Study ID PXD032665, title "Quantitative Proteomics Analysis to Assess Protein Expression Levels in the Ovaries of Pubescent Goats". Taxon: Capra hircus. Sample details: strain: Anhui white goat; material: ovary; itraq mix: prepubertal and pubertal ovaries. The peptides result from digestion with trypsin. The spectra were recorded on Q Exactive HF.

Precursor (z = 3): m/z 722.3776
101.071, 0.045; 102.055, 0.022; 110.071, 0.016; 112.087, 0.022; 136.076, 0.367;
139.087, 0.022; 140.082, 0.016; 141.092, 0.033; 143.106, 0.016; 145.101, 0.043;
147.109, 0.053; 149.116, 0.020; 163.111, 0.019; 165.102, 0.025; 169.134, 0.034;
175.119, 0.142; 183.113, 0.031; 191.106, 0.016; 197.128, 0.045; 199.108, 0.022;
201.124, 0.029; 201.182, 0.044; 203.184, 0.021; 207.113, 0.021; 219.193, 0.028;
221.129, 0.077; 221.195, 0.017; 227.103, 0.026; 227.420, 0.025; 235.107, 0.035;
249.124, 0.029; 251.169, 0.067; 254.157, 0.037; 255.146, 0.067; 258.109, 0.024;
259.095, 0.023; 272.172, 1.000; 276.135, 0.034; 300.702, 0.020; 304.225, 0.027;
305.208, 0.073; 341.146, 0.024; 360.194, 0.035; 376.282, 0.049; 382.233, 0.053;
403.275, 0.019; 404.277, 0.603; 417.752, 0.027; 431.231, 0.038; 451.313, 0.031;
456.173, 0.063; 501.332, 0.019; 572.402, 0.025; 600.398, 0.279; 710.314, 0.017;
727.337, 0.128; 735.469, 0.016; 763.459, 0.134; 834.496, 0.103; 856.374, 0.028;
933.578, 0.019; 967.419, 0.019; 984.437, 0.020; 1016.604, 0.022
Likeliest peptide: (itraq8)-VPVYAVTFQEPENDPR
Match confidence: almost certain, 99%
Not ruled out: nothing close
Modifications: an iTRAQ 8-plex tag on the N-terminus; Molecular formula: C91[13C]7H149N24[15N]O30; Precursor error: +0.1 ppm; Share of listed intensity explained: 82%; Cleavages seen: 11 of 15; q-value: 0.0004; Order not fixed by the main ion series: T7-F8, P11-D14
Peaks accounted for:
101.071, 0.045 = Imm-Q; 102.055, 0.022 = Imm-E; 110.071, 0.016 = unknown; 112.087, 0.022 = Imm-R-NH3; 136.076, 0.367 = Imm-Y;
139.087, 0.022 = unknown; 140.082, 0.016 = unknown; 141.092, 0.033 = unknown; 143.106, 0.016 = unknown; 145.101, 0.043 = unknown;
147.109, 0.053 = unknown; 149.116, 0.020 = unknown; 163.111, 0.019 = unknown; 165.102, 0.025 = unknown; 169.134, 0.034 = internal PV-CO;
175.119, 0.142 = y1+; 183.113, 0.031 = internal VT-H2O; 191.106, 0.016 = unknown; 197.128, 0.045 = internal PV; 199.108, 0.022 = internal EP-CO;
201.124, 0.029 = internal VT; 201.182, 0.044 = unknown; 203.184, 0.021 = unknown; 207.113, 0.021 = internal YA-CO; 219.193, 0.028 = unknown;
221.129, 0.077 = internal TF-CO; 221.195, 0.017 = unknown; 227.103, 0.026 = internal EP; 227.420, 0.025 = unknown; 235.107, 0.035 = internal YA;
249.124, 0.029 = internal TF; 251.169, 0.067 = unknown; 254.157, 0.037 = unknown; 255.146, 0.067 = y2-NH3+; 258.109, 0.024 = internal QE;
259.095, 0.023 = unknown; 272.172, 1.000 = y2+; 276.135, 0.034 = internal FQ; 300.702, 0.020 = unknown; 304.225, 0.027 = unknown;
305.208, 0.073 = tag ion; 341.146, 0.024 = internal PEN; 360.194, 0.035 = unknown; 376.282, 0.049 = a1+; 382.233, 0.053 = unknown;
403.275, 0.019 = unknown; 404.277, 0.603 = b1+; 417.752, 0.027 = unknown; 431.231, 0.038 = unknown; 451.313, 0.031 = unknown;
456.173, 0.063 = internal PEND; 501.332, 0.019 = b2+; 572.402, 0.025 = a3+; 600.398, 0.279 = b3+; 710.314, 0.017 = y6-NH3+;
727.337, 0.128 = y6+; 735.469, 0.016 = a4+; 763.459, 0.134 = b4+; 834.496, 0.103 = b5+; 856.374, 0.028 = y7+;
933.578, 0.019 = b6+; 967.419, 0.019 = y8-NH3+; 984.437, 0.020 = y8+; 1016.604, 0.022 = b7-H2O+